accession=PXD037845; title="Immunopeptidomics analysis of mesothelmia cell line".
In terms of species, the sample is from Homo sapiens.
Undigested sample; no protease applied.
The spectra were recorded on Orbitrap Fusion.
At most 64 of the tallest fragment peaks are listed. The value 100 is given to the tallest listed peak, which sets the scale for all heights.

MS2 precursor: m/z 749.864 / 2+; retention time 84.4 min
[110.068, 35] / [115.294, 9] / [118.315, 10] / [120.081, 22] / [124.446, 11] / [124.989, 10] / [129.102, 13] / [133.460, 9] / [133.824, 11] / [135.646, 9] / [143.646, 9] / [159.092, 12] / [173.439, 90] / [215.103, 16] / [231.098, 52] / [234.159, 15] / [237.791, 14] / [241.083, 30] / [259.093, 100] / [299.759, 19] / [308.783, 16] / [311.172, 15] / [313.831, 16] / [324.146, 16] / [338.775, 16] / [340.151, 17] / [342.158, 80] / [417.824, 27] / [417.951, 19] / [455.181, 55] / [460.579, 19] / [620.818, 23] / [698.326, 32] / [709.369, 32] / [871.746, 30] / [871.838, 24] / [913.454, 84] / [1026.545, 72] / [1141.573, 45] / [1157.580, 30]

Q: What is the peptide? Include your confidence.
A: EEVDLSKDIQHW
Confidence: near certain, 99%
Other contenders: -

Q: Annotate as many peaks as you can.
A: imm W = 159.09 | internal VD = 215.10 | a(2)+ = 231.10 | b(2)-H2O+ = 241.08 | b(2)+ = 259.09 | y(2)-H2O+ = 324.15 | b(3)-H2O+ = 340.15 | y(2)+ = 342.16 | b(4)-H2O+ = 455.18 | y(10)++ = 620.82 | y(5)+ = 698.33 | y(7)+ = 913.45 | y(8)+ = 1026.55 | y(9)+ = 1141.57 | b(10)+ = 1157.58

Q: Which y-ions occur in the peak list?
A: y2, y5, y7, y8, y9 and y10.

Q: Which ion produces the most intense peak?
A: m/z 259.093, ion b(2)+, the first 2 residues (EE), charge 1+.

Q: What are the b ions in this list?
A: b2 and b10.